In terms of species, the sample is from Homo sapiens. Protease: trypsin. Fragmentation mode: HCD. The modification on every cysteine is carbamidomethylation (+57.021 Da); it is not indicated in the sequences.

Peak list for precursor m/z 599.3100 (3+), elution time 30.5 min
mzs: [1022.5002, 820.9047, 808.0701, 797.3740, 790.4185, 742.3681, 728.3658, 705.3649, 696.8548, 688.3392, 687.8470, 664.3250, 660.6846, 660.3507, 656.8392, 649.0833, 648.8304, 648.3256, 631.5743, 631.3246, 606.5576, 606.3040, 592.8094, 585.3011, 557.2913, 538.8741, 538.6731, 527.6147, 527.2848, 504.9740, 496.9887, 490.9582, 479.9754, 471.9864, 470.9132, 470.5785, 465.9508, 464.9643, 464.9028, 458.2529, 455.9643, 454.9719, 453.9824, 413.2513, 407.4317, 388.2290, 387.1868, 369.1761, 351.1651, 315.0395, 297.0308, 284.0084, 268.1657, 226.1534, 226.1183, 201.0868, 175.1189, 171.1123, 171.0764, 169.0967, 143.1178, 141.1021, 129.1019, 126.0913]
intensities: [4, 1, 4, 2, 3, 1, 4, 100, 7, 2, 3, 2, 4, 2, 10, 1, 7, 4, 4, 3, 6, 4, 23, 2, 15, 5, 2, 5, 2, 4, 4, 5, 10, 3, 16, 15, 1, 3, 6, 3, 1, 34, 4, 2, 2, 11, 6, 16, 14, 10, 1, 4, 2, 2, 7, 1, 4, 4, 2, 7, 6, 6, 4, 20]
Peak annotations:
  705.3649 y13^2
  592.8094 y11^2
  470.9132 y13^3 13C
  369.1761 b3-18
  557.2913 y10^2
  470.5785 y13^3
  388.2290 y3
  656.8392 y12^2
  696.8548 y13-17^2
  226.1183 int PQ
  387.1868 b3
  175.1189 y1
  648.3256 y12-17^2
  728.3658 y6
  226.1534 int KP
Putative peptide: (ac)-ESKPQAGTARPQDVNR, highly likely, 85%
PTMs: acetylation on the N-terminus
Chemical formula: C73H122N26O27
Error: +6.1 ppm
Species: Homo sapiens